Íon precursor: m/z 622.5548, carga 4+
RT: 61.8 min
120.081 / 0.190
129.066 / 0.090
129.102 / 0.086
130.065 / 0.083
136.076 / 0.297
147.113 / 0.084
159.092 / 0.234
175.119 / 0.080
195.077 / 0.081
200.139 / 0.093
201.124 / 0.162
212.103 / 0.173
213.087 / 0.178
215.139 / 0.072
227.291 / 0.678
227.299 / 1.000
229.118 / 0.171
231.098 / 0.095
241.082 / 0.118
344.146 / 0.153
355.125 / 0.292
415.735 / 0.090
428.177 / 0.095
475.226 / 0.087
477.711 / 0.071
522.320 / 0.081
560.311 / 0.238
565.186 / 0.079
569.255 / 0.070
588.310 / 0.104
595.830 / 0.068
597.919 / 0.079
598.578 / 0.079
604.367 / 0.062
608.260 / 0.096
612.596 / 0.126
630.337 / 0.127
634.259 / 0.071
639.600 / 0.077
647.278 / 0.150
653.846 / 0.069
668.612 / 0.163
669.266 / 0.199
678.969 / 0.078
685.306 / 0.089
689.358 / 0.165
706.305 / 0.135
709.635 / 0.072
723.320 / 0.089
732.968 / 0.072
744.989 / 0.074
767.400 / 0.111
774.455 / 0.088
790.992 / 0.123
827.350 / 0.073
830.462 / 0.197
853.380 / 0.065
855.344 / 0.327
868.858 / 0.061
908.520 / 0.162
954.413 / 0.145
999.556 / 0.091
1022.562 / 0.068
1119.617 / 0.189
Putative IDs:
1. IHEC(+57.02)Q(+0.98)WVVEDAPNPDVLLSHK, probability 0.85
2. anything else, probability 0.15
Modifications: carbamidomethylation on C4 and deamidation on Q5 | Theoretical neutral mass: 2486.1900 Da | Intensity explained: 25% | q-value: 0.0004 | From protein: Protein Niban 1 (NIBAN1, Q9BZQ8) | Residues: 888-908 | Protein's organism: Homo sapiens | Measured neutral mass: 2486.190 Da
Annotated peaks:
y1-H2O 129.10
y1 147.11
W immonium 159.09
VED internal 344.15
b6^2+ 428.18
b7^2+ 477.71
y10^2+ 560.31
y11^2+ 595.83
b5 669.27
y14^2+ 767.40
a6 827.35
b6 855.34
y8 908.52
b7 954.41
y9 1022.56
y10 1119.62

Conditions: Sample origin: Homo sapiens. The peptides result from digestion with trypsin. Precursors were fragmented using HCD; instrument: Orbitrap Exploris 480.